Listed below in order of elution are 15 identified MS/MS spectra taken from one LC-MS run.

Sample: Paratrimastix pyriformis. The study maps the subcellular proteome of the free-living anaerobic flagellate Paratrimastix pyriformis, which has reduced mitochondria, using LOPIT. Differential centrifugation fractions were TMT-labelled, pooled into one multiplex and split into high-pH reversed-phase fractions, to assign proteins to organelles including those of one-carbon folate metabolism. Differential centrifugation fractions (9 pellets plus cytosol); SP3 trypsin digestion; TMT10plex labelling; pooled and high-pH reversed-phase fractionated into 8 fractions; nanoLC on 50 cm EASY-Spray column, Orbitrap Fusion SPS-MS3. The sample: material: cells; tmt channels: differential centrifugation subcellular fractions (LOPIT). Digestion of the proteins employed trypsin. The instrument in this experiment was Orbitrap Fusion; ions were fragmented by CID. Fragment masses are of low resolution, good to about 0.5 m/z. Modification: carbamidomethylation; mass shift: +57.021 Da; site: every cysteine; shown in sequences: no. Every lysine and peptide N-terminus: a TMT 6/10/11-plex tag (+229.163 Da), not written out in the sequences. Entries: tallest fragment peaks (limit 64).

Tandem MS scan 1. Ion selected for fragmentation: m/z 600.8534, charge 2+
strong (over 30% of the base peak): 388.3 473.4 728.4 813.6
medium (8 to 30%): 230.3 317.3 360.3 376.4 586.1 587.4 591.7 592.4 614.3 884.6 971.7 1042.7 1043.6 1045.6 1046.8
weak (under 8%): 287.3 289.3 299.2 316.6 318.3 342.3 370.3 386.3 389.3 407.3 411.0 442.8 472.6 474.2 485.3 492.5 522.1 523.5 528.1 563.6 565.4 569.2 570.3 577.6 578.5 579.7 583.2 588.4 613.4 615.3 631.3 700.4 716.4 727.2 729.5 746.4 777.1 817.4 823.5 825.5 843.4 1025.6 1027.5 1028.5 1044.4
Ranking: {"SAPENPK": 0.99}
PTMs: only the fixed ones | Explained intensity: 65% | Cleavages seen: 6 of 6 | Measured neutral mass: 1199.692 Da
Interpreted peaks: a1 at 289.3 | b1 at 317.3 | a2 at 360.3 | b2-H2O at 370.3 | y1 at 376.4 | b2 at 388.3 | b2+i at 389.3 | y6^2 at 442.8 | y2 at 473.4 | y3 at 587.4 | y3+i at 588.4 | parent-H2O^2 at 591.7 | b4 at 614.3 | b4+i at 615.3 | a5 at 700.4 | y4 at 716.4 | b5 at 728.4 | b5+i at 729.5 | y5 at 813.6 | b6 at 825.5 | y6 at 884.6

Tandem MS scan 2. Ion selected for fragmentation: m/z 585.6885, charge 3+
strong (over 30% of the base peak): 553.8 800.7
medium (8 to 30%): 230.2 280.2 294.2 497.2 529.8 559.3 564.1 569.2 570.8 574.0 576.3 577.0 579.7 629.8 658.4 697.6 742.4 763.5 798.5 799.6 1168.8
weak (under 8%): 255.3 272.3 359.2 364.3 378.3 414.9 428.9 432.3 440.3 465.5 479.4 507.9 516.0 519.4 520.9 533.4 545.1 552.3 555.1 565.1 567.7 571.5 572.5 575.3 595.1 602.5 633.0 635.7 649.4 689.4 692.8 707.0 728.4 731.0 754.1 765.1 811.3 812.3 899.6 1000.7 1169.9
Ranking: {"KPATTTLSGPAPR": 0.99}
PTMs: only the fixed ones | Explained intensity: 27% | Cleavages seen: 9 of 12 | Measured neutral mass: 1754.044 Da
Interpreted peaks: y2-NH3 at 255.3 | y2 at 272.3 | b1^2 at 294.2 | b4^2 at 428.9 | y4 at 440.3 | y5 at 497.2 | b6^2 at 529.8 | parent-H2O^3 at 579.7 | b8^2 at 629.8 | b9^2 at 658.4 | y7 at 697.6 | b10^2 at 707.0 | b11^2 at 742.4 | y8 at 798.5 | y9 at 899.6 | y10 at 1000.7 | y12 at 1168.8 | y12+i at 1169.9

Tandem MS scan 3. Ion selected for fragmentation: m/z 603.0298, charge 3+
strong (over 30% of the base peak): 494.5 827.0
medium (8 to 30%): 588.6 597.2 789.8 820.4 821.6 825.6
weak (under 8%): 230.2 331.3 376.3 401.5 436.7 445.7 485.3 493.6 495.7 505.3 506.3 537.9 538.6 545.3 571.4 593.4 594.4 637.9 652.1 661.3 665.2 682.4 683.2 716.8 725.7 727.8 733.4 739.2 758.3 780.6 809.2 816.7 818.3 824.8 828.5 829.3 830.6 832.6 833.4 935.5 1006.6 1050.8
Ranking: {"TLKADSEVEK": 0.99}
PTMs: only the fixed ones | Explained intensity: 55% | Cleavages seen: 7 of 9 | Measured neutral mass: 1806.068 Da
Interpreted peaks: y1 at 376.3 | b3^2 at 401.5 | b4^2 at 436.7 | b5^2 at 494.5 | y2 at 505.3 | y2+i at 506.3 | b6^2 at 537.9 | b7-H2O^2 at 593.4 | parent-H2O^3 at 597.2 | b8^2 at 652.1 | b9^2 at 716.8 | y9^2 at 739.2 | y5 at 820.4 | y5+i at 821.6

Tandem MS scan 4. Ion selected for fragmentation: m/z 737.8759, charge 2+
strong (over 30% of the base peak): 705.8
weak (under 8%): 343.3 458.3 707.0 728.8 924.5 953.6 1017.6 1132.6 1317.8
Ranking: {"IDCGGGYM(ox)K": 0.90}
PTMs: oxidation on M8 | Explained intensity: 11% | Cleavages seen: 2 of 8 | Measured neutral mass: 1473.737 Da
Interpreted peaks: b1 at 343.3 | b2 at 458.3 | parent-H2O^2 at 728.8 | y7 at 1017.6 | y8 at 1132.6

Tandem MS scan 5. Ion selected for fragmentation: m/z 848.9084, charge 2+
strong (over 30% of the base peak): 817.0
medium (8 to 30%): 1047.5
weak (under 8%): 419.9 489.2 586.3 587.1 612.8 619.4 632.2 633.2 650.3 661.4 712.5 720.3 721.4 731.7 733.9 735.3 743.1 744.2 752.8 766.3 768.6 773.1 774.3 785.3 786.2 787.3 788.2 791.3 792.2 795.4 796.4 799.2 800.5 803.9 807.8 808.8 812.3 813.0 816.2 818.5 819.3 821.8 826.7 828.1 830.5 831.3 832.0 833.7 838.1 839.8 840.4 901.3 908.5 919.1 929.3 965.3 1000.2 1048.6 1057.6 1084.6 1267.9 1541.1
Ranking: {"MEEISLDQM(ox)EAR": 0.90}
PTMs: oxidation on M9 | Explained intensity: 11% | Cleavages seen: 3 of 11 | Measured neutral mass: 1695.802 Da
Interpreted peaks: y5 at 650.3 | a5 at 791.3 | b5 at 819.3 | y8 at 965.3 | b7 at 1047.5 | b7+i at 1048.6

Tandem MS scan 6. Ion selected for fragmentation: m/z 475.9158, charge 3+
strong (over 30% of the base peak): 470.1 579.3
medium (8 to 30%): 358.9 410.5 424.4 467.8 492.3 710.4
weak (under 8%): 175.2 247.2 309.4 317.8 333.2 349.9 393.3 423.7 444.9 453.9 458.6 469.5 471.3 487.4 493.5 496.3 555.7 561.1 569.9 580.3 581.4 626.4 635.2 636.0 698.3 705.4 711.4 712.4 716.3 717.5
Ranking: {"YWMHSGFLR": 0.99}
PTMs: only the fixed ones | Explained intensity: 80% | Cleavages seen: 4 of 8 | Measured neutral mass: 1424.726 Da
Interpreted peaks: y6-H2O^2 at 349.9 | y6^2 at 358.9 | y7^2 or b4^2 at 424.4 | b5^2 at 467.8 | parent-H2O^3 at 470.1 | y4 at 492.3 | b7^2 at 569.9 | y5 or b2 at 579.3 | b8^2 at 626.4 | b3 at 710.4 | b3+i at 711.4 | y6 at 716.3 | y6+i at 717.5

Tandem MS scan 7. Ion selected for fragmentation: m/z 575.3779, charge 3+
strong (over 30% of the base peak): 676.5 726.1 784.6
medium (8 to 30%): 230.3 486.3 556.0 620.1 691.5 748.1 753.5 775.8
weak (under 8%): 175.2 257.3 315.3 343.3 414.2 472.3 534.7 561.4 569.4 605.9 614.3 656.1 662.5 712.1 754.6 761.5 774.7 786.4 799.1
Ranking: {"IAAEKPAVLVVR": 0.99}
PTMs: only the fixed ones | Explained intensity: 61% | Cleavages seen: 8 of 11 | Measured neutral mass: 1723.112 Da
Interpreted peaks: y1 at 175.2 | a1 at 315.3 | b1 at 343.3 | b2 at 414.2 | y4 at 486.3 | y8^2 at 556.0 | b4 at 614.3 | b8^2 at 620.1 | y10^2 at 656.1 | b9^2 at 676.5 | y11^2 at 691.5 | b10^2 at 726.1 | y7 at 753.5 | y7+i at 754.6 | b11^2 at 775.8

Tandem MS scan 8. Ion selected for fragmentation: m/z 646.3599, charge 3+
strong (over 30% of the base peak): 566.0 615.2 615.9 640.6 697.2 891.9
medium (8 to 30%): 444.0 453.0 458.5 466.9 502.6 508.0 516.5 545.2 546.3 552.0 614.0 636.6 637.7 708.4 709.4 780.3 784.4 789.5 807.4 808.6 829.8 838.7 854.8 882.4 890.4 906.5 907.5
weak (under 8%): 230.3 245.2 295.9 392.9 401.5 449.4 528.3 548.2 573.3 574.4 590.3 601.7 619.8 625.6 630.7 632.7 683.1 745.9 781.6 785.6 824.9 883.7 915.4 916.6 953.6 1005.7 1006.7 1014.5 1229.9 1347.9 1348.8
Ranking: {"FGRPNMVVVYPSVSR": 0.99}
PTMs: only the fixed ones | Explained intensity: 50% | Cleavages seen: 9 of 14 | Measured neutral mass: 1936.058 Da
Interpreted peaks: y2-NH3 at 245.2 | b3^2 at 295.9 | b5^2 at 401.5 | b6^2 at 466.9 | b7^2 at 516.5 | y5-NH3 at 528.3 | y5 at 545.2 | y5+i at 546.3 | b8^2 at 566.0 | b3-NH3 at 573.3 | b3 at 590.3 | b9^2 at 615.2 | parent-H2O^3 at 640.6 | b10^2 at 697.2 | y6 at 708.4 | y6+i at 709.4 | b5-NH3 at 784.4 | y7 at 807.4 | y7+i at 808.6 | b13^2 at 838.7 | b14^2 at 882.4 | y8 at 906.5 | y8+i at 907.5 | b6-NH3 at 915.4 | y9 at 1005.7 | b7-NH3 at 1014.5 | b9 at 1229.9

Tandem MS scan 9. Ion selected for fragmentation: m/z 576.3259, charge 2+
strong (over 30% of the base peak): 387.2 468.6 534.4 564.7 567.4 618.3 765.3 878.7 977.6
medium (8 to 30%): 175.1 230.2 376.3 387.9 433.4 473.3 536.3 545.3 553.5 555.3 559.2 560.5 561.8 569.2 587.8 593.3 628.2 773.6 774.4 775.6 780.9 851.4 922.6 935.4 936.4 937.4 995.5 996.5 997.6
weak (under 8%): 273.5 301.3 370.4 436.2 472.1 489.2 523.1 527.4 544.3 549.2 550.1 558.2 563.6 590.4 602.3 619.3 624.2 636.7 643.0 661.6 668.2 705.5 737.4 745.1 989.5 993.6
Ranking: {"AGMEFLVR": 0.99}
PTMs: only the fixed ones | Explained intensity: 28% | Cleavages seen: 5 of 7 | Measured neutral mass: 1150.637 Da
Interpreted peaks: y1 at 175.1 | b1 at 301.3 | y3 at 387.2 | b3 at 489.2 | y4 at 534.4 | parent-H2O^2 at 567.4 | a4 at 590.4 | b4 at 618.3 | b4+i at 619.3 | a5 at 737.4 | b5 at 765.3 | y7 at 851.4 | b7 at 977.6

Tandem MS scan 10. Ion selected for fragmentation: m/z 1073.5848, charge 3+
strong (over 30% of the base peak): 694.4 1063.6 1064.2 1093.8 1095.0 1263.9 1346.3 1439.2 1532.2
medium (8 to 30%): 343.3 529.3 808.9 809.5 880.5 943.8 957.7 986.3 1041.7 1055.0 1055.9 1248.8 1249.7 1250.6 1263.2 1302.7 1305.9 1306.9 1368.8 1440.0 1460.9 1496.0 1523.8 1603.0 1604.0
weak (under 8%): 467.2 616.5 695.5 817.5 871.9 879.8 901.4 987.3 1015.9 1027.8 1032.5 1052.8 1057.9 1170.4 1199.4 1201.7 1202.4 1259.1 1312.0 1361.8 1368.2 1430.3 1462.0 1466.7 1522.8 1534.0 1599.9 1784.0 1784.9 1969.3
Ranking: {"LWSSNSQSELVRPSLPDGGVGEPLPVLR": 0.99}
PTMs: only the fixed ones | Explained intensity: 61% | Cleavages seen: 18 of 27 | Measured neutral mass: 3217.733 Da
Interpreted peaks: b1 at 343.3 | b2 at 529.3 | b3 at 616.5 | y6 at 694.4 | y6+i at 695.5 | b12^2 at 808.9 | b5 at 817.5 | y17^2 or y8 at 880.5 | b14^2 at 901.4 | b15^2 at 957.7 | y19^2 at 986.3 | b7 at 1032.5 | y20-H2O^2 at 1041.7 | b17-H2O^2 at 1055.0 | b17^2 at 1063.6 | y11 at 1093.8 | y11+i at 1095.0 | b20^2 at 1170.4 | y23^2 at 1201.7 | b9 at 1248.8 | b9+i at 1249.7 | y24^2 at 1259.1 | b22^2 at 1263.2 | y25^2 or b23-H2O^2 at 1302.7 | y13 at 1305.9 | y13+i at 1306.9 | b23^2 at 1312.0 | b10 at 1361.8 | y27^2 at 1439.2 | b11 at 1460.9 | b11+i at 1462.0 | b26^2 at 1466.7 | b27^2 at 1522.8 | b12-NH3 at 1599.9 | y16 at 1603.0 | y16+i at 1604.0 | b14-NH3 at 1784.0 | b14-NH3+i at 1784.9

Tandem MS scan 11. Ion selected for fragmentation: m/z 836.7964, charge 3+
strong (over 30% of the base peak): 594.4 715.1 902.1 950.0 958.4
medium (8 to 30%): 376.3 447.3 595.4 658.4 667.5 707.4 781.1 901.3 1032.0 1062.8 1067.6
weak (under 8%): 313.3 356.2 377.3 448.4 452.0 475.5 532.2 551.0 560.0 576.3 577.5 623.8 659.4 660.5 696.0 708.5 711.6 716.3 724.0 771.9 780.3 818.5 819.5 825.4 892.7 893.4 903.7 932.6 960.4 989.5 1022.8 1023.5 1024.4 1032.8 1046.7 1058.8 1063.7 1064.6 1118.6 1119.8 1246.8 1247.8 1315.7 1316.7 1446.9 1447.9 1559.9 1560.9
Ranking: {"GVSSVGDASEQSIINQIFAK": 0.99}
PTMs: only the fixed ones | Explained intensity: 66% | Cleavages seen: 11 of 19 | Measured neutral mass: 2507.367 Da
Interpreted peaks: y1 at 376.3 | y1+i at 377.3 | y2 at 447.3 | y2+i at 448.4 | y6^2 at 475.5 | b10^2 at 560.0 | y3 at 594.4 | y3+i at 595.4 | b11^2 at 623.8 | b12-H2O^2 at 658.4 | b12^2 at 667.5 | y10^2 at 696.0 | y4 at 707.4 | y4+i at 708.5 | b13-H2O^2 at 715.1 | b6 at 716.3 | b13^2 at 724.0 | b16^2 at 901.3 | y6-NH3 at 932.6 | b17^2 at 958.4 | b9 at 989.5 | b18^2 at 1032.0 | y7 at 1062.8 | y7+i at 1063.7 | b10 at 1118.6 | b10+i at 1119.8 | b11 at 1246.8 | b11+i at 1247.8 | b12-H2O at 1315.7 | b13 at 1446.9 | b13+i at 1447.9 | b14 at 1559.9

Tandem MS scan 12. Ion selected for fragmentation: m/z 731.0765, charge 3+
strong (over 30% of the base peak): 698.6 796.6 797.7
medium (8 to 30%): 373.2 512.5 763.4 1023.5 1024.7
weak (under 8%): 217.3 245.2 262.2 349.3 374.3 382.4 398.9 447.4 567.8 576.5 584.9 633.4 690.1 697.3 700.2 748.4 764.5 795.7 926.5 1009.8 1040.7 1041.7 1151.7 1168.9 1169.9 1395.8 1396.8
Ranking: {"LQLLVPFQPYPQEAYR": 0.90}
PTMs: only the fixed ones | Explained intensity: 83% | Cleavages seen: 6 of 15 | Measured neutral mass: 2190.208 Da
Interpreted peaks: y6-H2O^2 at 373.2 | y6^2 at 382.4 | b5^2 at 398.9 | y8^2 at 512.5 | b8^2 at 584.9 | b9^2 at 633.4 | b4 at 697.3 | y11^2 at 698.6 | y6 at 763.4 | y6+i at 764.5 | b5 at 796.6 | b5+i at 797.7 | y7 at 926.5 | y8 at 1023.5 | b7 at 1040.7 | b7+i at 1041.7 | b8 at 1168.9 | y11 at 1395.8 | y11+i at 1396.8

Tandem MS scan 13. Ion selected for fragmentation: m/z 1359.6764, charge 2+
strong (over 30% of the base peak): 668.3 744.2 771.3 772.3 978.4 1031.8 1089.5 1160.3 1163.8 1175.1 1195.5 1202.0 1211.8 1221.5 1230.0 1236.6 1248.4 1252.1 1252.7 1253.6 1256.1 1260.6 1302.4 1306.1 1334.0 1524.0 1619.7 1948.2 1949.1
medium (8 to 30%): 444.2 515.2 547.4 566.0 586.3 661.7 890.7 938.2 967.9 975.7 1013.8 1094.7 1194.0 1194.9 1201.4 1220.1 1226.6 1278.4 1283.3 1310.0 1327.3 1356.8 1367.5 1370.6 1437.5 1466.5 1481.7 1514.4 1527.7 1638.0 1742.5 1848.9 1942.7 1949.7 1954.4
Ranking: {"ITAAGQPLTEAALGGCLWDEMER": 0.90}
PTMs: only the fixed ones | Explained intensity: 26% | Cleavages seen: 8 of 22 | Measured neutral mass: 2717.338 Da
Interpreted peaks: b2 at 444.2 | b3 at 515.2 | y4-NH3 at 547.4 | b4 at 586.3 | b6 at 771.3 | y7 at 978.4 | y9 at 1195.5 | b10 at 1211.8 | y10 at 1252.7 | b14 at 1524.0 | y17 at 1948.2 | y17+i at 1949.1

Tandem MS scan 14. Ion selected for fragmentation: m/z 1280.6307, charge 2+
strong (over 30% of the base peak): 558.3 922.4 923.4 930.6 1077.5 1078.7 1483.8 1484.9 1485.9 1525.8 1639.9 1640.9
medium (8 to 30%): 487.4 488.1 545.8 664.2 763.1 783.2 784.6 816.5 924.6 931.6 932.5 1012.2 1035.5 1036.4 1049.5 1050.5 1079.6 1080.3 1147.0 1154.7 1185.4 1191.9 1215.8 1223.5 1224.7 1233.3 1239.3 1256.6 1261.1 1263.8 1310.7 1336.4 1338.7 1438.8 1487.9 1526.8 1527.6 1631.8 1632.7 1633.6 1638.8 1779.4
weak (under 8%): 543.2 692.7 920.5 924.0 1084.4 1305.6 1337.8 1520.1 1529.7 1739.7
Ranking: {"EQAPQFFPYGMIPYGPAFDR": 0.90}
PTMs: only the fixed ones | Explained intensity: 32% | Cleavages seen: 8 of 19 | Measured neutral mass: 2559.247 Da
Interpreted peaks: b2 at 487.4 | b3 at 558.3 | b5 at 783.2 | y8 at 922.4 | b6 at 930.6 | b6+i at 931.6 | y9 at 1035.5 | y9+i at 1036.4 | a7 at 1049.5 | b7 at 1077.5 | y11 at 1223.5 | b9 at 1337.8 | y13 at 1483.8 | b11 at 1525.8 | b11+i at 1526.8 | b12 at 1638.8

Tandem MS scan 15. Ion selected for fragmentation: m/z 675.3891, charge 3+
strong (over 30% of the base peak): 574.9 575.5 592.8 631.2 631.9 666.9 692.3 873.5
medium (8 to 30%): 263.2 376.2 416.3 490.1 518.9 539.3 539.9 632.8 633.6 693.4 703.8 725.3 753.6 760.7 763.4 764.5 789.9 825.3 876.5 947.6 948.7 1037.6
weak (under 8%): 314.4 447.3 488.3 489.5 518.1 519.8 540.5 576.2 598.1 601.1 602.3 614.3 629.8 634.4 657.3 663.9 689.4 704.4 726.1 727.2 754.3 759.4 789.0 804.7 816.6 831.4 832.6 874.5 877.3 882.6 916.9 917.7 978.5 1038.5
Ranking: {"AGLFAAAFVAIAPGYISR": 0.99}
PTMs: only the fixed ones | Explained intensity: 48% | Cleavages seen: 9 of 17 | Measured neutral mass: 2023.145 Da
Interpreted peaks: b7^2 at 416.3 | b9^2 at 539.3 | b10^2 at 574.9 | b11^2 at 631.2 | b12^2 at 666.9 | b5 at 689.4 | y6 at 692.3 | y6+i at 693.4 | y14^2 at 703.8 | b6 at 760.7 | y7 at 763.4 | y7+i at 764.5 | b7 at 831.4 | y8 at 876.5 | y9 at 947.6 | y9+i at 948.7 | b8 at 978.5